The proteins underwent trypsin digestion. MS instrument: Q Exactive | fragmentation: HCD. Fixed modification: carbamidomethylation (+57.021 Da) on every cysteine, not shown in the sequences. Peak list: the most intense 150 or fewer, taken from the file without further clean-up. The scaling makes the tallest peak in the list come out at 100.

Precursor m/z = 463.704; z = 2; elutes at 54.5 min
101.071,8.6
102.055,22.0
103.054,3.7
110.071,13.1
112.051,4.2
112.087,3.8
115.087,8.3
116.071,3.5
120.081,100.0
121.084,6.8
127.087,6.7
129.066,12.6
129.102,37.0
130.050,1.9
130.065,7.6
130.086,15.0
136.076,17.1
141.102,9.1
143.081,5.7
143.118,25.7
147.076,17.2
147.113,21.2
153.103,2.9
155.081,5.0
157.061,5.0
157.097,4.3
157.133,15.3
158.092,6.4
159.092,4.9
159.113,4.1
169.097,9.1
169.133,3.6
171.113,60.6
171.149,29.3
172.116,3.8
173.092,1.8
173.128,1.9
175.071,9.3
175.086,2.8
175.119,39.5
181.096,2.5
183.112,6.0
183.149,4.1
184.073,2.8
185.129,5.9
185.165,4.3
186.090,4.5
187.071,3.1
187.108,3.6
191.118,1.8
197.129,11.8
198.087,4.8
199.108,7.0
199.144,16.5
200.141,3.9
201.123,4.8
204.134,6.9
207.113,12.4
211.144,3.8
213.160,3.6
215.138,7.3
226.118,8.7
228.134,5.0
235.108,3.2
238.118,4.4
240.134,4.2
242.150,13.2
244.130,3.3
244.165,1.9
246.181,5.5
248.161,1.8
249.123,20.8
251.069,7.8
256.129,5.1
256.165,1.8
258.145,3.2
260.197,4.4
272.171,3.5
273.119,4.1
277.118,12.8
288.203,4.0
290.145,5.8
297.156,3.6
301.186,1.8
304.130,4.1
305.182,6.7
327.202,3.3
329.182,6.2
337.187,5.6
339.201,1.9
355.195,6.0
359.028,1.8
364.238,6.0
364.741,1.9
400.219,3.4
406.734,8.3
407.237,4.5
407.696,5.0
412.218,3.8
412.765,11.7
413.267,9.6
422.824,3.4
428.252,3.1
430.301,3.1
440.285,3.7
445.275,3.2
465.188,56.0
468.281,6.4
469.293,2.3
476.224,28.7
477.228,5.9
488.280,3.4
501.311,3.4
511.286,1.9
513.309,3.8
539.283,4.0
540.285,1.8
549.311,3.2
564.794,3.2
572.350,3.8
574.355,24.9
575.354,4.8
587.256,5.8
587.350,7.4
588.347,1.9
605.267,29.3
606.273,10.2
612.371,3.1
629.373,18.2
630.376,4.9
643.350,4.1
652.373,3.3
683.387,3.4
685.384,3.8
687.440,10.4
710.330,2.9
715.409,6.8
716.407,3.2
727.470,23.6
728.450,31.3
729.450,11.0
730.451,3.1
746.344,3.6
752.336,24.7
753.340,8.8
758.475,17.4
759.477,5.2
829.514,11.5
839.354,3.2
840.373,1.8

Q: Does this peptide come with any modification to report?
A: Negative.

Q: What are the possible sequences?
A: SSFEWDR
Reliability: 0.98
Other contenders: nothing close

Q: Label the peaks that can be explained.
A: 102.055 -> imm(E), 112.087 -> imm(R-NH3), 120.081 -> imm(F), 121.084 -> imm(F) isotope, 147.076 -> a2, 157.061 -> b2-H2O, 158.092 -> y1-NH3, 159.092 -> imm(W), 175.071 -> b2, 175.119 -> y1, 273.119 -> y2-NH3, 290.145 -> y2, 304.130 -> b3-H2O, 476.224 -> y3, 477.228 -> y3 isotope, 587.256 -> y4-H2O, 605.267 -> y4, 606.273 -> y4 isotope, 752.336 -> y5, 753.340 -> y5 isotope

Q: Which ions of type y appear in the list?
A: y1, y2, y3, y4 and y5.